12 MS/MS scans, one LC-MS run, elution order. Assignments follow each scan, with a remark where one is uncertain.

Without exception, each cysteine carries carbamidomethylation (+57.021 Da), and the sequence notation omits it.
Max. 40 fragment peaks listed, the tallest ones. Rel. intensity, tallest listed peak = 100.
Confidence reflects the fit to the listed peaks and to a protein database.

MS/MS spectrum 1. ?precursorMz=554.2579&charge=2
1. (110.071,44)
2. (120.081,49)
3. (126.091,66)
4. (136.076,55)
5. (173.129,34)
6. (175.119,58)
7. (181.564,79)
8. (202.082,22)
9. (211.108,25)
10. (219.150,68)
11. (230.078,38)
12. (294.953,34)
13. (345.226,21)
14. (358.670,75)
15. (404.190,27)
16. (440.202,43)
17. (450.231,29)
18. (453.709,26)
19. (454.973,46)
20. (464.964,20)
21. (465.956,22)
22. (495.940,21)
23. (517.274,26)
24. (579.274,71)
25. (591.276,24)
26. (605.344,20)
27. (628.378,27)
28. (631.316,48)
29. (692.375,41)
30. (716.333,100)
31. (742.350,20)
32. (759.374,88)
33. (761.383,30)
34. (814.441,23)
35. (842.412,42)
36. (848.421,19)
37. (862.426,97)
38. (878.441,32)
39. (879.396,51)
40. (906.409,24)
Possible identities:
1) NDGESLM(ox)K(ac)R (0.65)
2) none of these (0.35)
Fragment annotation: 175.119: y1; 345.226: y2; 605.344: y4; 692.375: y5; 878.441: y7; 230.078: b2; 628.378: y5-CH4SO; 814.441: y7-CH4SO; 202.082: a2; 126.091: immonium K(ac)-NH3
Looks chimeric with: VTM(ox)QNLNDR, 2+, precursor 553.77. Ions: 404.190: y3; 517.274: y4; 631.316: y5; 759.374: y6; 906.409: y7

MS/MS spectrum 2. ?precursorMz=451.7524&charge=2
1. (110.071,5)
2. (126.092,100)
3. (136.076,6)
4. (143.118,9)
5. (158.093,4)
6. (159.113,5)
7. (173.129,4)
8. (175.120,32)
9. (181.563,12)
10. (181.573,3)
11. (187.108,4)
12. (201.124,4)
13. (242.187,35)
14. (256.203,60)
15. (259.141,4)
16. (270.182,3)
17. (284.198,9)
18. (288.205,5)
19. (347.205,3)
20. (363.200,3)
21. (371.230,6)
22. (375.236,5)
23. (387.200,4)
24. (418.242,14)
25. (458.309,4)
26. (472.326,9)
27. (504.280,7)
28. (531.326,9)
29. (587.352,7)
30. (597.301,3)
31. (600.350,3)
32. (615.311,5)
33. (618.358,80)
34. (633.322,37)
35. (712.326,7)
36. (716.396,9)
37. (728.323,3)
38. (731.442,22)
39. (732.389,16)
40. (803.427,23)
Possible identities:
1) VSEDALIR (0.95)
Precursor error: +3.7 ppm
Fragment annotation: 175.120: y1; 288.205: y2; 472.326: y4; 587.352: y5; 716.396: y6; 803.427: y7; 187.108: b2; 158.093: y1-NH3; 159.113: a2

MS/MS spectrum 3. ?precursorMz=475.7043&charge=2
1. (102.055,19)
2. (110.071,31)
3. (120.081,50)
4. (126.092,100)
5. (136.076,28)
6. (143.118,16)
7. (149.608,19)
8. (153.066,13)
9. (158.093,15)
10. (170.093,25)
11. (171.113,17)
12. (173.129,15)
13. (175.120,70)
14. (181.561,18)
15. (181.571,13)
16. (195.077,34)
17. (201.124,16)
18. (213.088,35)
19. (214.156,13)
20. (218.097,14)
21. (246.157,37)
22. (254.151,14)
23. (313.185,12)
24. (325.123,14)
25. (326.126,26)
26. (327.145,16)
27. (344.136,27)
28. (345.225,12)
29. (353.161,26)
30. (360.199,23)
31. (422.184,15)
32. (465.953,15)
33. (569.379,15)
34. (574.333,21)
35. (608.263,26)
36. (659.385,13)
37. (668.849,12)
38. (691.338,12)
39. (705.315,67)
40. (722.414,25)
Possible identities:
1) NMPWSCR (0.70)
2) none of these (0.30)
Fragment annotation: 175.120: y1; 422.184: y3; 608.263: y4; 705.315: y5; 353.161: y5²⁺; 158.093: y1-NH3; 218.097: a2

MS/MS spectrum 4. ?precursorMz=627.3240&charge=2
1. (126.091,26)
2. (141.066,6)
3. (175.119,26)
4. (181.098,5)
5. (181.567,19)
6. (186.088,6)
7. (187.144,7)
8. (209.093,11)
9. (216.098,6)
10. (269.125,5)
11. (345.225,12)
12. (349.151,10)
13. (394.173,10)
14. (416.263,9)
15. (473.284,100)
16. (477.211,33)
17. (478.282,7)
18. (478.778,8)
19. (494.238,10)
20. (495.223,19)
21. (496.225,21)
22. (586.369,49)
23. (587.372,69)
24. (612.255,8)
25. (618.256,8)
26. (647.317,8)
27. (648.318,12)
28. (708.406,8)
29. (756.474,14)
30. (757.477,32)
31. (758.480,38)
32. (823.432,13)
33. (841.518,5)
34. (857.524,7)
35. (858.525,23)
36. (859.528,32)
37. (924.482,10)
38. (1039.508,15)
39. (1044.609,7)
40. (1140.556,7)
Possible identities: not identified

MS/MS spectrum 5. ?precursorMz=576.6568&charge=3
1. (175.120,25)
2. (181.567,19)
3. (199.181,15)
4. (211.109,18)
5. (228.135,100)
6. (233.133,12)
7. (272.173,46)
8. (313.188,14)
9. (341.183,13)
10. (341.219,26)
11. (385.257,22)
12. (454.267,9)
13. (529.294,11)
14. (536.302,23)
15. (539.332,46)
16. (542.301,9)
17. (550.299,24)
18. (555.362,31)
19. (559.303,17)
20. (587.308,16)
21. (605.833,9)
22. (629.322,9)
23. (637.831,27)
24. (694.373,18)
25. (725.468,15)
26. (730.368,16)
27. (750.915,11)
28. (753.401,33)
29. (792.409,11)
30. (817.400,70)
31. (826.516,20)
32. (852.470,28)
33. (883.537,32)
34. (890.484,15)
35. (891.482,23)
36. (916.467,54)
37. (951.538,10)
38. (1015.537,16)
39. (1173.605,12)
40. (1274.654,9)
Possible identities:
1) EEVAKKCGITPLQVR (0.60)
2) none of these (0.40)
Fragment annotation: 175.120: y1; 826.516: y7; 883.537: y8; 1015.537: b9

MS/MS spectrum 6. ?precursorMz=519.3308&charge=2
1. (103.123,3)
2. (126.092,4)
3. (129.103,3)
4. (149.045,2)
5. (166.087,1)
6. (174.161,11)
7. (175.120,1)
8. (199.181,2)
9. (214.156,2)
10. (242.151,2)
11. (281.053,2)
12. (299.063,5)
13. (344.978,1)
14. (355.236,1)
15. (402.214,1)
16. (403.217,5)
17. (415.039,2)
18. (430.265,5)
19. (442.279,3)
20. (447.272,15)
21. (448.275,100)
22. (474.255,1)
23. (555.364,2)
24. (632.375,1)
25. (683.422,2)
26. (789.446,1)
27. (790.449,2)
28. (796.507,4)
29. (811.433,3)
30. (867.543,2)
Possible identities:
1) K(ac)KSPLPIGR (0.60)
2) none of these (0.40)
Fragment annotation: 175.120: y1; 442.279: y4; 555.364: y5; 867.543: y8; 242.151: b4²⁺; 126.092: immonium K(ac)-NH3

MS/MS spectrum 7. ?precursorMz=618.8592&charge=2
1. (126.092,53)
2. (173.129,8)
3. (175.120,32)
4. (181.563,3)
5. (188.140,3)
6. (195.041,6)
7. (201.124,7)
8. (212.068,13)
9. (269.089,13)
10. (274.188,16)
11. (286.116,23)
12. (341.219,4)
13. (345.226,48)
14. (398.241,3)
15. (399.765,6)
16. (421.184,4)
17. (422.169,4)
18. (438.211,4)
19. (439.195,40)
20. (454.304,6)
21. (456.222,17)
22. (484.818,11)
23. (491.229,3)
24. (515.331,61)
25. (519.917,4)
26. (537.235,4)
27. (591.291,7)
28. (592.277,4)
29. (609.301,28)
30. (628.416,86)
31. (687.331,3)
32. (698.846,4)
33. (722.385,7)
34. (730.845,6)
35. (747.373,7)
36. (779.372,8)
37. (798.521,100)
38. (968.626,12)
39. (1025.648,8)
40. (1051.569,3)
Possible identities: none found

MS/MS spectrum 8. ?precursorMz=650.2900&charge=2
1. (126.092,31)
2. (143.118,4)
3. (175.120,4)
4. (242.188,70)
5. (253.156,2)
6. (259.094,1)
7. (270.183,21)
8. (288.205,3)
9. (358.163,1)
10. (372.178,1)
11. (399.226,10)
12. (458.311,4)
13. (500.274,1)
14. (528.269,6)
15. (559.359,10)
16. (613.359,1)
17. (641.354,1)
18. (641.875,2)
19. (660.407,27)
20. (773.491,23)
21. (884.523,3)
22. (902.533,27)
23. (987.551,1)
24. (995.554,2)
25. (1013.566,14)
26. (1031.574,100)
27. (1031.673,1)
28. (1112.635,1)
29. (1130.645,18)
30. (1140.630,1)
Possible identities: no peptide assigned

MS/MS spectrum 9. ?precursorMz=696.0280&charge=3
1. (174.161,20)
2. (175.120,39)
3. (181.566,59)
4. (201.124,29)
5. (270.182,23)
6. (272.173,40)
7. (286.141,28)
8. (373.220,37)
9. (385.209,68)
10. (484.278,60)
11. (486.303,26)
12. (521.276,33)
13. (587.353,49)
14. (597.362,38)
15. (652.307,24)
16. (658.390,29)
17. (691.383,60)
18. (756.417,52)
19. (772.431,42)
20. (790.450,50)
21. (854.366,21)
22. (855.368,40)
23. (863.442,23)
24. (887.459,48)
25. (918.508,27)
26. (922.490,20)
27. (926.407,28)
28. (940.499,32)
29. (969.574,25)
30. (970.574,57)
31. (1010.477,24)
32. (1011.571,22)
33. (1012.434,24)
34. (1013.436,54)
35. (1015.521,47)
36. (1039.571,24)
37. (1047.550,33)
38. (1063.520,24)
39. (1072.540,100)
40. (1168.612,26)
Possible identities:
1) K(ac)NSETRKDQIPM(ox)NITPR (0.20)
2) KNSETRK(ac)DQIPM(ox)NITPR (0.05)
3) none of these (0.75)
Fragment annotation (best match): 175.120: y1; 272.173: y2; 373.220: y3; 486.303: y4; 940.499: y8-NH3

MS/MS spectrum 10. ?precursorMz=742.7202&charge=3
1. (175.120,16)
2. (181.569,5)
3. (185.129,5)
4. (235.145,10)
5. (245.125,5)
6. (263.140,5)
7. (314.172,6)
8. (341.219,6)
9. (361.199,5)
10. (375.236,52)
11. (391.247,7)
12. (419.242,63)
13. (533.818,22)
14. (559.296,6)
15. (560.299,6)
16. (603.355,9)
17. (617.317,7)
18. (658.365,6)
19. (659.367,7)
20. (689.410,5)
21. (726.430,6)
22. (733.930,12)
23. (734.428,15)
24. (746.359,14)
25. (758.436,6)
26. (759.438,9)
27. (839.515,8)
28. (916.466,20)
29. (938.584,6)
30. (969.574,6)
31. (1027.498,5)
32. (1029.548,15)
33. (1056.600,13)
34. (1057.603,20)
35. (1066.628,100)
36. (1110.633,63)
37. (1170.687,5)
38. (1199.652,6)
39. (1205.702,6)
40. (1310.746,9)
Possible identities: unknown

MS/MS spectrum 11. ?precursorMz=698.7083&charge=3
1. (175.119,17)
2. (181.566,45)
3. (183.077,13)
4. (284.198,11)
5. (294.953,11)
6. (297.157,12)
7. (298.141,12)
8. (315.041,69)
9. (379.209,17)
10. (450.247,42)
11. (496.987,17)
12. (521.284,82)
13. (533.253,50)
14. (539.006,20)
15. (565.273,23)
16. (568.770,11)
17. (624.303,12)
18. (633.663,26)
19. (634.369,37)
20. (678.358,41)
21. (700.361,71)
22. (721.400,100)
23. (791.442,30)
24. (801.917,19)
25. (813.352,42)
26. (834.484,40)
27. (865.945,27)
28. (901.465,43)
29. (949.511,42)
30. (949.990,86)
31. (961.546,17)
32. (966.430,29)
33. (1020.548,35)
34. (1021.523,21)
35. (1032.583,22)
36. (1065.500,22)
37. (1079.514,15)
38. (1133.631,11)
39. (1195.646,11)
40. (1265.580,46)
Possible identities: not identified

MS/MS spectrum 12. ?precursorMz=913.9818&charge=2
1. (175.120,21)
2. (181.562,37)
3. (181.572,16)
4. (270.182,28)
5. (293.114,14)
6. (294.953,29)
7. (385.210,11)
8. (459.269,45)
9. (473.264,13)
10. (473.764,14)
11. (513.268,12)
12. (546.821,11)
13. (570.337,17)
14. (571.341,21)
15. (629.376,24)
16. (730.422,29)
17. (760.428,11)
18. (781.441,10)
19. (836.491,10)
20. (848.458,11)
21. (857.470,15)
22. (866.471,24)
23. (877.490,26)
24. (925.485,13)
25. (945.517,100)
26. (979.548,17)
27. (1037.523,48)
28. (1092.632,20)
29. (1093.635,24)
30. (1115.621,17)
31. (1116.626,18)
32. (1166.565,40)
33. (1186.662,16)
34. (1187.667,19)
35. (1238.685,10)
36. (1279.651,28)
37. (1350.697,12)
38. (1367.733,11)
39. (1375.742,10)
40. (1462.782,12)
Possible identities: none found

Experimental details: Species of origin: Saccharomyces cerevisiae. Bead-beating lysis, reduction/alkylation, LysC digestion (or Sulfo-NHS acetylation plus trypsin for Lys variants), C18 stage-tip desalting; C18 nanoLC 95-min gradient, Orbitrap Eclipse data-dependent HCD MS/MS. The sample: material: cells; medium: medium lacking leucine and uracil. Proteins were subjected to digestion with trypsin. Instrument = Orbitrap Eclipse; fragmentation = HCD.